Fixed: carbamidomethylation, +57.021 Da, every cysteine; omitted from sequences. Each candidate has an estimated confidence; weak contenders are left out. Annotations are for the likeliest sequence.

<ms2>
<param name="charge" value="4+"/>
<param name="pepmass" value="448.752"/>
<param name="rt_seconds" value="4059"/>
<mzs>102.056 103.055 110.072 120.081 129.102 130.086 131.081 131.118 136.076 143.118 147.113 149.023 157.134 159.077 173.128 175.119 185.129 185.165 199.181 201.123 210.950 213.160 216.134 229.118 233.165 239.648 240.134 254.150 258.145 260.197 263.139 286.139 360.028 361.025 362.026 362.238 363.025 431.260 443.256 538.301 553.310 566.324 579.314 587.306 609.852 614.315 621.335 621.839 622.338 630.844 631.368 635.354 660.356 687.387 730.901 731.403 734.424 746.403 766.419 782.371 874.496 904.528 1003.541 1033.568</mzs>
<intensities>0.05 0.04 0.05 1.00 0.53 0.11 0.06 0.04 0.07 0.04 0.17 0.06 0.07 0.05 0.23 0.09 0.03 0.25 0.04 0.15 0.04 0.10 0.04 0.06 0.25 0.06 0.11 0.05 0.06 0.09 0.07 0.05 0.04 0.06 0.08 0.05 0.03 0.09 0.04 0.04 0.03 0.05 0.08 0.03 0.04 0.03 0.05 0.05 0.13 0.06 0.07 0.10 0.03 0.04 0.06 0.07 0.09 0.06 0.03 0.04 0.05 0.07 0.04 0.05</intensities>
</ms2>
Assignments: 147.11: y1 +K | 260.20: y2 +L | 431.26: y4 +GN | 216.13: y4^2 | 746.40: y7 +DSL | 874.50: y8 +K | 1003.54: y9 +E | 566.32: y10^2 +K | 630.84: y11^2 +E | 687.39: y12^2 +I | 730.90: y13^2 +S | 766.42: y14^2 +A | 129.10: y1-H2O | 130.09: y1-NH3 | 621.84: y11-H2O^2 | 233.17: a2 | 131.08: int. AS-CO | 157.13: int. IA-CO | 159.08: int. AS | 173.13: int. SI-CO | 185.13: int. IA | 201.12: int. SI | 240.13: int. EK-H2O | 258.15: int. EK | 102.06: imm E | 120.08: imm F | 731.40: y13^2+i
Plausible peptides:
* FIASIEKEKDSLGNLK: confident, 99%
Elemental formula: C80H134N20O26; Calculated mass: 1790.9778 Da; Matched intensity: 61%; Backbone bonds with an ion: 11 of 15; From protein: Nesprin-2 (SYNE2, Q8WXH0); Protein positions: 2563-2578; Organism: Homo sapiens; Measured neutral mass: 1790.979 Da

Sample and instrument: The sample comes from Homo sapiens. The sample: material: peripheral blood mononuclear cells; treatment: untreated control; extract: nuclear proteins; method: Q Exactive LC-MS/MS. Protein digestion was performed with trypsin. The peptide ions were fragmented by HCD.